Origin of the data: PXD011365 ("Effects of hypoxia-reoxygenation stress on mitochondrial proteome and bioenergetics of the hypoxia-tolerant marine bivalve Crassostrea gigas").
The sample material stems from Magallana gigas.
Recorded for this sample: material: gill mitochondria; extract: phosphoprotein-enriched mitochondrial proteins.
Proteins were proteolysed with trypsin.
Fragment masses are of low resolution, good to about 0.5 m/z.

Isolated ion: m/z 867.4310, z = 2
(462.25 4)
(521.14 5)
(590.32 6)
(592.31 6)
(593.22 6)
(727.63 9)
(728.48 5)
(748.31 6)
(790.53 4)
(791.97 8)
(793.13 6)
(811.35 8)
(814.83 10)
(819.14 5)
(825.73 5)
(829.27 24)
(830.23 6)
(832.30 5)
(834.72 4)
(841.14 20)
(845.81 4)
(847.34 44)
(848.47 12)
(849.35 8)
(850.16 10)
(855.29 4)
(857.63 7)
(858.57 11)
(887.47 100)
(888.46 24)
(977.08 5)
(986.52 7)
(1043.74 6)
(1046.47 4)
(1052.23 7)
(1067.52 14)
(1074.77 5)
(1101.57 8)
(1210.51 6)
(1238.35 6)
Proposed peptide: DTLSSEDVPSLQSVTR - 90%
Modifications: none | Elemental formula: C71H120N20O30 | Calculated mass: 1732.8479 Da | Matched intensity: 58% | Bond coverage: 6 of 15 | Neutral mass: 1732.847 Da | Residues the ladder does not order: D1-E6, S10-L11, S13-R16
Fragment annotation: {"462.25": "y4", "590.32": "y5", "748.31": "b7", "790.53": "y7", "829.27": "b8-H2O", "830.23": "b8-H2O M+1", "847.34": "b8", "848.47": "b8 M+1", "858.57": "parent-H2O^2", "887.47": "y8", "888.46": "y8 M+1", "986.52": "y9", "1101.57": "y10"}